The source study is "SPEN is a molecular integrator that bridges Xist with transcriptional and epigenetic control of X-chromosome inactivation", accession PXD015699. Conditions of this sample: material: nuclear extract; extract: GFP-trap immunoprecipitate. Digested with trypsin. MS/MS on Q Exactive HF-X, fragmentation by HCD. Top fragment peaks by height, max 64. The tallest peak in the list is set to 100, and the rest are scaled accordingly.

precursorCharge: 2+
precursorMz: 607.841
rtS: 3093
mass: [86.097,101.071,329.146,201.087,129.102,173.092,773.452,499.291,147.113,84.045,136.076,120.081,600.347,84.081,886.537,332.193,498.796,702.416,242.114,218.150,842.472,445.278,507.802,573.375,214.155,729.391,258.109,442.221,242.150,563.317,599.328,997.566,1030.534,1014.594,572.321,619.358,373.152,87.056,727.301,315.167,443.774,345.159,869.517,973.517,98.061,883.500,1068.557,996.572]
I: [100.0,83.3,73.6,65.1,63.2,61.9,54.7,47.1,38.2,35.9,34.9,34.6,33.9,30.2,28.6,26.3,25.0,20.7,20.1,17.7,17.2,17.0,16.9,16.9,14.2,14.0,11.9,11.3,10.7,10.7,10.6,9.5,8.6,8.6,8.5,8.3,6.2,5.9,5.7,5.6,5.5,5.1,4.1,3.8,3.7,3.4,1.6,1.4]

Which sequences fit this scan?
AEQLAEKINAK, probability 99%

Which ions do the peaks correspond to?
84.045: imm. E-18, 84.081: imm. K-17, 86.097: imm. L/I, 87.056: imm. N, 101.071: imm. Q, 129.102: y1-18, 147.113: y1, 173.092: a2, 201.087: b2, 214.155: int QL-28, 218.150: y2, 242.150: int QL, 258.109: int EQ, 315.167: y3-17, 329.146: b3, 332.193: y3, 443.774: y8^2, 445.278: y4, 498.796: y9-18^2, 499.291: y9-17^2, 507.802: y9^2, 563.317: y10-18^2, 572.321: y10^2, 573.375: y5, 599.328: precursor-17^2, 702.416: y6, 773.452: y7, 869.517: y8-17, 886.537: y8, 997.566: y9-17, 1014.594: y9

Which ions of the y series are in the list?
y1, y2, y3, y4, y5, y6, y7, y8, y9 and y10.